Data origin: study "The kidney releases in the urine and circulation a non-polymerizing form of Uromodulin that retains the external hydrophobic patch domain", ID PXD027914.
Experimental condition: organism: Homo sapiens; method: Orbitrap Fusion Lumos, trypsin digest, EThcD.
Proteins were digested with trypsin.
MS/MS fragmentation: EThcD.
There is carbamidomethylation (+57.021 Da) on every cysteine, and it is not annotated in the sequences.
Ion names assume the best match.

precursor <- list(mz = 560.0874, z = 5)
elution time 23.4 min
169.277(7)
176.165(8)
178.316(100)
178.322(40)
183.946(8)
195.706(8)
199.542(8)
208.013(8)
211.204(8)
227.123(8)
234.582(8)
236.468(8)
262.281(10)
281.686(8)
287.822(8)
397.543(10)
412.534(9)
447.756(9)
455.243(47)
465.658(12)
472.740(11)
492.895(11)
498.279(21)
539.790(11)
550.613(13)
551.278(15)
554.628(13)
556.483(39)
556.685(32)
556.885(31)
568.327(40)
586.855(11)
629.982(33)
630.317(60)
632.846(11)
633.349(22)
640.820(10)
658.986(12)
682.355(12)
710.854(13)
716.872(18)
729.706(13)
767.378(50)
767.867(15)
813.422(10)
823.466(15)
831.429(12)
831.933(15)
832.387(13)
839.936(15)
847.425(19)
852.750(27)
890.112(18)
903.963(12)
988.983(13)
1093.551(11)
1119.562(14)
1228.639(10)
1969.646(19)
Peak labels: y9++ at 455.24, z5+ at 498.28, precursor-H2O^5 at 556.48, precursor-NH3^5 at 556.69, precursor-NH3^5 isotope at 556.89, c10++ at 568.33, b17+++ at 629.98, b17+++ isotope at 630.32, c11++ at 632.85, z19+++ at 658.99, y14++ at 710.85, c7+ at 823.47, y25+++ at 890.11, c20++ at 1093.55
Match: KPEPPKEKPSEEPPSETPPSNAPAQK (confidence 0.90)
Mods: none
Elemental formula: C122H194N32O43
Theoretical neutral mass: 2795.3978 Da
Share of listed intensity explained: 36%
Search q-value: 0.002
Precursor neutral mass: 2795.401 Da
Order not shown by the fragments: P2-E7, K8-S10, P13-T17, P18-S20, A22-K26